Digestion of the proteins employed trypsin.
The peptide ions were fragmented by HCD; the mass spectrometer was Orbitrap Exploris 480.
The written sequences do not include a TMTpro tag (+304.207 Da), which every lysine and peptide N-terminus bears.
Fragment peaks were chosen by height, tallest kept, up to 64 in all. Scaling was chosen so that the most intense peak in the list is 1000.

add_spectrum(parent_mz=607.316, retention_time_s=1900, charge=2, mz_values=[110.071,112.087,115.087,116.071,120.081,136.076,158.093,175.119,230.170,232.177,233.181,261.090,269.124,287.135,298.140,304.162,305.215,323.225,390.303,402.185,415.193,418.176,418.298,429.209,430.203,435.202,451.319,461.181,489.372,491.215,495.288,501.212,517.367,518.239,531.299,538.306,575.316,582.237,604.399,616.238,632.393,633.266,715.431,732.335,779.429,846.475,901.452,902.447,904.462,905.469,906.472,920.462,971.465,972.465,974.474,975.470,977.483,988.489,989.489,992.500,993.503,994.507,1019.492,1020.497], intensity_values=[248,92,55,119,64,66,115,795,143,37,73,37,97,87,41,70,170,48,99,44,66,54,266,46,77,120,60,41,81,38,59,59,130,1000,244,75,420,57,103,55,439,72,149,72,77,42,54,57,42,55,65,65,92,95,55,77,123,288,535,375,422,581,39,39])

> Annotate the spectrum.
[(175.12, "y1 +R"), (304.16, "y2 +E"), (435.20, "y3 +M"), (582.24, "y4 +M[Oxidation]"), (418.30, "b1 +L"), (517.37, "b2 +V"), (632.39, "b3 +D"), (779.43, "b4 +M[Oxidation]"), (158.09, "y1-NH3"), (287.14, "y2-NH3"), (418.18, "y3-NH3"), (518.24, "y4-CH4SO"), (633.27, "y5-CH4SO"), (732.34, "y6-CH4SO"), (715.43, "b4-CH4SO"), (846.48, "b5-CH4SO"), (390.30, "a1"), (489.37, "a2"), (604.40, "a3"), (575.32, "prec-CH4SO²⁺"), (112.09, "R-NH3 immonium"), (305.22, "whole tag")]

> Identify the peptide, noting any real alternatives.
LVDM[Oxidation]MER
Certainty: 0.99